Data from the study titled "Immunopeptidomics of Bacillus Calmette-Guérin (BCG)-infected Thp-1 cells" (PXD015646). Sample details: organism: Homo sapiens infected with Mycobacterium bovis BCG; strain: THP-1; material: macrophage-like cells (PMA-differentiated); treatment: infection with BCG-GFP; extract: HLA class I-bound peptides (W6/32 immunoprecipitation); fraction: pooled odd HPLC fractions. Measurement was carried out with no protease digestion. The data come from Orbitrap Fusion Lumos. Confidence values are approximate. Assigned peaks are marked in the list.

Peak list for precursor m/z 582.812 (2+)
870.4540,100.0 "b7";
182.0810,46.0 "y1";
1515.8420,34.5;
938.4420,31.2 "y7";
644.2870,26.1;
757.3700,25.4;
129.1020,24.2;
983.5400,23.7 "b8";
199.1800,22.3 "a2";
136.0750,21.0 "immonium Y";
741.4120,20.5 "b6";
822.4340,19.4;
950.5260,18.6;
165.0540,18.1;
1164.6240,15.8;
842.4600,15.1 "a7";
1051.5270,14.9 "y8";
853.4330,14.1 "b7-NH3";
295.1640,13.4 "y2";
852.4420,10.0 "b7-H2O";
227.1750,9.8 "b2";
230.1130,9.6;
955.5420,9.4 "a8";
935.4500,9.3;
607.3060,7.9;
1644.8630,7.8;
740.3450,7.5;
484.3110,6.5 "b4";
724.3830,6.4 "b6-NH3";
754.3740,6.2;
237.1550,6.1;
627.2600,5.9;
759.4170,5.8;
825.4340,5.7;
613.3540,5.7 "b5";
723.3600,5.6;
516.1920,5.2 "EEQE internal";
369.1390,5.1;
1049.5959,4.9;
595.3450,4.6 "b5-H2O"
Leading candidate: ILKEEQELY [almost certain]
Modified residues: none; Elemental formula: C53H85N11O18; Calculated monoisotopic mass: 1163.6074 Da; Bond coverage: 7 of 8; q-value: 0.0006; Observed mass: 1163.609 Da; Residues the ladder does not order: K3-E4